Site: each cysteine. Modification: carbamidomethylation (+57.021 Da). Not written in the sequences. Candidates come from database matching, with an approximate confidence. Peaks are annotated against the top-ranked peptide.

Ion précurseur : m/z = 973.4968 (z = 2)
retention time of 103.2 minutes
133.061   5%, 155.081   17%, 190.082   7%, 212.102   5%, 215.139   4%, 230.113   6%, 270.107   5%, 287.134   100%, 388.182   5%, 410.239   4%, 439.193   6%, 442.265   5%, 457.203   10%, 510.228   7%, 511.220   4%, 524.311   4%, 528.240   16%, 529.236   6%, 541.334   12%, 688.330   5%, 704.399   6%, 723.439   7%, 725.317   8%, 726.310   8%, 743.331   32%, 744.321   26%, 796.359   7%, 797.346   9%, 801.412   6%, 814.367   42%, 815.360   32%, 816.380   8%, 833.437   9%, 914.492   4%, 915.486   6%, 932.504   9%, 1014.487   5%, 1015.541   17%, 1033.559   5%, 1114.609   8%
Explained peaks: y1 at 133.061; y2 at 190.082; y3 at 287.134; y4 at 388.182; y8 at 743.331; y9 at 814.367; y11 at 1014.487; b2 at 215.139; b4 at 442.265; b5 at 541.334; b6 at 704.399; b7 at 833.437; b8 at 932.504; b9 at 1033.559; y3-NH3 at 270.107; y8-H2O at 725.317; y8-NH3 at 726.310; y9-H2O at 796.359; y9-NH3 at 797.346; b5-NH3 at 524.311; b8-H2O at 914.492; b8-NH3 at 915.486; b9-H2O at 1015.541; b10-H2O at 1114.609; int. PG at 155.081; int. PN at 212.102; int. PNSGT at 457.203
Plausible peptides:
1) TLINVYEVTVAPNSGTPGN, firm, 99%
Modified residues: none
Cleavages seen: 13 of 18
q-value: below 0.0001

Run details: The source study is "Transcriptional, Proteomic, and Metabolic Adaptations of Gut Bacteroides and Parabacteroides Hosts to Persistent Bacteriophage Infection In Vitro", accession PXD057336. The peptides come from proteins digested with trypsin. Acquired on Orbitrap Exploris 480 with HCD.